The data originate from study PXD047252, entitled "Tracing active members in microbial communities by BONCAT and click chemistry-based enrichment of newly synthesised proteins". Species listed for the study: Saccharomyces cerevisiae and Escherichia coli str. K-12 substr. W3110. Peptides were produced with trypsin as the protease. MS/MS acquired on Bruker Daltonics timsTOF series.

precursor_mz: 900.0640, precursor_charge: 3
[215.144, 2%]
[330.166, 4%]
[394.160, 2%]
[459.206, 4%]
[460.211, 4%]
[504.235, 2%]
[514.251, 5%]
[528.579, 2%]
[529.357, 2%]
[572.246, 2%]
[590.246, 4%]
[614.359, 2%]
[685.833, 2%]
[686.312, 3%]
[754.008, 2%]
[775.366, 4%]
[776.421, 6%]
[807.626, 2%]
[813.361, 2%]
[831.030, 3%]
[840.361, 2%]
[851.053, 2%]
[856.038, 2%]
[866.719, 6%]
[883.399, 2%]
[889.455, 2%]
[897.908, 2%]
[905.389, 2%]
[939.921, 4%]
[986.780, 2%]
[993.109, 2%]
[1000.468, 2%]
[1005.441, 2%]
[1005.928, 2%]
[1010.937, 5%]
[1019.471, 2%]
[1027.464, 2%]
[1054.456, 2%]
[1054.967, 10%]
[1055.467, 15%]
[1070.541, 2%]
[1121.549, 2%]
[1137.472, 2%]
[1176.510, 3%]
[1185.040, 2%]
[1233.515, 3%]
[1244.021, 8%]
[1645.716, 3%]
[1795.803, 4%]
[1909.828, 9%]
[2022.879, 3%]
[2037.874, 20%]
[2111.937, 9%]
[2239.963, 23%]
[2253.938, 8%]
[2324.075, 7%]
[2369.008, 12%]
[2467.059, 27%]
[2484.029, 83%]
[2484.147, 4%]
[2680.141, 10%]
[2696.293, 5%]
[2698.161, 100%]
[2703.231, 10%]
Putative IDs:
#1 TLDEMAQDTWHWQSRHPQGYPD, 90%
PTMs: none
Formula: C118H164N34O38S
Calculated monoisotopic mass: 2697.1666 Da
Mass error: +1.3 ppm
Share of listed intensity explained: 62%
Bonds covered: 9 of 21
From protein: UDP-glucose 4-epimerase (galE, P09147)
Taxon: Escherichia coli
Precursor neutral mass: 2697.170 Da
Order not shown by the fragments: T1-L2, T9-H16, P17-G19, Y20-D22
What each peak is: 330.166 -> b3 | 394.160 -> y3 | 459.206 -> b4 | 590.246 -> b5 | 897.908 -> y14²⁺ | 1010.937 -> y16-NH3²⁺ | 1054.967 -> y17²⁺ | 1055.467 -> y17²⁺ 13C | 1233.515 -> y20-H2O²⁺ | 1909.828 -> y15 | 2022.879 -> b16 | 2037.874 -> y16 | 2239.963 -> y18 | 2369.008 -> y19 | 2484.029 -> y20 | 2698.161 -> prec